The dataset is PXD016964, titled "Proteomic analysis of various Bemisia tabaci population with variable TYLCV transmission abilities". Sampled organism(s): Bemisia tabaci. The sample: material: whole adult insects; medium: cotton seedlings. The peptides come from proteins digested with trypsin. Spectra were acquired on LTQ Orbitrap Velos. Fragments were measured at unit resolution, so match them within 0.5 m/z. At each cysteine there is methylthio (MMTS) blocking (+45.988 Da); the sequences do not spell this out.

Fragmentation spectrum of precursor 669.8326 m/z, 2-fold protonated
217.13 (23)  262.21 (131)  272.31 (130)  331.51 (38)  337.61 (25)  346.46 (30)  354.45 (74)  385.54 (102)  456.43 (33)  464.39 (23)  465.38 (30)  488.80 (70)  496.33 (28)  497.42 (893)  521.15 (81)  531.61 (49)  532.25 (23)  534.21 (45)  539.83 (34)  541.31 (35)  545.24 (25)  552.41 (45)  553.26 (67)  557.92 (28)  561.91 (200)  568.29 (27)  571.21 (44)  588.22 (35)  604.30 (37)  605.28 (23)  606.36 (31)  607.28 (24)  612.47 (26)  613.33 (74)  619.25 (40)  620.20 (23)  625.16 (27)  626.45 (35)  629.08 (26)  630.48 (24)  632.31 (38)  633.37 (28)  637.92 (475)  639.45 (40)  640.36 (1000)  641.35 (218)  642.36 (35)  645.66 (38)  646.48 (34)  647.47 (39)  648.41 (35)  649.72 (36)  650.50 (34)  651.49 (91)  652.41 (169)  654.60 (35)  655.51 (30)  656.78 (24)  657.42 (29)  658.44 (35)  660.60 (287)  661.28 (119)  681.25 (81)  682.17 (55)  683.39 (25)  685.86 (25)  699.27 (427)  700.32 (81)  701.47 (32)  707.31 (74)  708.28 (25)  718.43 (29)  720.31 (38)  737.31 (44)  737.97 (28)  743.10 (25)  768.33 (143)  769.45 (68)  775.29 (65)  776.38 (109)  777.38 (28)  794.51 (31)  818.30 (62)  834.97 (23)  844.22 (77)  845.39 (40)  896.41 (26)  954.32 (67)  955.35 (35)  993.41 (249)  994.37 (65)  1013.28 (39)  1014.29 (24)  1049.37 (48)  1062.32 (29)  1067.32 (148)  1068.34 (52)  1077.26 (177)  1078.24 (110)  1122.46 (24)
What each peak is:
ion	m/z
b2	217.13
y2	272.31
y3	385.54
y9++	497.42
b5-H2O	553.26
y10++	561.91
b5	571.21
y6	640.36
y6 M+1	641.35
precursor-H2O++	660.60
b6-H2O	681.25
b6	699.27
b6 M+1	700.32
y7	768.33
y7 M+1	769.45
y8	896.41
b9	954.32
b9 M+1	955.35
y9	993.41
y9 M+1	994.37
b10	1067.32
b10 M+1	1068.34
Best match: TDEPQQPSALPR
Estimated probability: 0.99
Also possible: none found
Formula: C56H91N17O21
Calculated mass: 1337.6575 Da
Explained intensity: 53%
Bonds covered: 7 of 11
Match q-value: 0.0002
Source protein: Protein CDV3 homolog (BEMITA_LOCUS7751, A0A9P0ACH6)
Position in protein: 224-235
Taxon: Bemisia tabaci
Stretches of unproven order: T1-D2, P7-A9, P11-R12